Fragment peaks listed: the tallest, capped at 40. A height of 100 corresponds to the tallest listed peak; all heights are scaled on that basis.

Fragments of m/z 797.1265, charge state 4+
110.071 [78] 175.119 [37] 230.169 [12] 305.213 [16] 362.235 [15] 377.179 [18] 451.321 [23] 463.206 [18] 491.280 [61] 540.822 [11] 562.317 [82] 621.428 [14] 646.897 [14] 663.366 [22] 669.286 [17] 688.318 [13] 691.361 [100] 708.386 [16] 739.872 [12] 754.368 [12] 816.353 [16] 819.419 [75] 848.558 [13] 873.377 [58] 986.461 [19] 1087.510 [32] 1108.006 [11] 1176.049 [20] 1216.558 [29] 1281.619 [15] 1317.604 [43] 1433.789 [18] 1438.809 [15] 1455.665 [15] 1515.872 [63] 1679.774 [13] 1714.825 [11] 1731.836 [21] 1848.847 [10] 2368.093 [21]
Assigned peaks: 175.119 (y1 +R), 377.179 (y3 +SD), 669.286 (y5 +YE), 816.353 (y6 +F), 873.377 (y7 +G), 986.461 (y8 +L), 1087.510 (y9 +T), 1216.558 (y10 +E), 1317.604 (y11 +T), 1679.774 (y14 +PQH), 362.235 (b1 +[TMTpro]-G), 491.280 (b2 +E), 562.317 (b3 +A), 691.361 (b4 +E), 819.419 (b5 +Q), 1281.619 (b11), 1731.836 (b16), 1714.825 (b16-17), 663.366 (a4), 463.206 (int. PGGGGH), 110.071 (H immonium), 305.213 (cleaved tag)
Putative IDs:
#1 [TMTpro]-GEAEQPGGGGHGPAPQHTETLGFYESDR, very high
Chemical formula: C130[13C]7H202N38[15N]2O48; Calculated monoisotopic mass: 3184.4771 Da; Precursor error: -0.1 ppm; Share of listed intensity explained: 72%; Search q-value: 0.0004; Protein: Transmembrane anterior posterior transformation protein 1 (Tapt1, Q4VBD2); Observed mass: 3184.477 Da

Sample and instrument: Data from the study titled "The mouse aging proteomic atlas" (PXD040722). The sample is from Mus musculus. Proteins were proteolysed with trypsin. MS instrument: Orbitrap Fusion Lumos.